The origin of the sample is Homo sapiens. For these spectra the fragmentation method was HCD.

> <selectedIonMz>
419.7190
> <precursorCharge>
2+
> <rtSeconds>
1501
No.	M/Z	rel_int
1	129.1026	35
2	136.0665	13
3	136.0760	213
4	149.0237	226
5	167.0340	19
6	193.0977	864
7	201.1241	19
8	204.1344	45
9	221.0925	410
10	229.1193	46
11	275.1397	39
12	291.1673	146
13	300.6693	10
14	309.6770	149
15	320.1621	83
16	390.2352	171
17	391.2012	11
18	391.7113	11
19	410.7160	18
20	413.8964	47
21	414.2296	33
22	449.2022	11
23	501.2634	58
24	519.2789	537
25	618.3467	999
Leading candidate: GYVEVSGK
Conf.: 99%
Other possibilities: none close
Monoisotopic mass: 837.4232 Da
Explained intensity: 91%
Bonds covered: 5 of 7
Protein: Heat shock protein beta-8 (HSPB8, Q9UJY1)
Position in protein: 117-124
Organism: Homo sapiens
Precursor neutral mass: 837.423 Da
Stretches of unproven order: G1-Y2, G7-K8
What each peak is: y2 (204.1344), y3 (291.1673), y4 (390.2352), y5 (519.2789), y6 (618.3467), y6(2+) (309.6770), b2 (221.0925), b3 (320.1621), b4 (449.2022), y1-H2O (129.1026), y5-H2O (501.2634), y6-H2O(2+) (300.6693), a2 (193.0977), p-H2O(2+) (410.7160), internal-VE-CO (201.1241), internal-VE (229.1193), Y immonium (136.0760)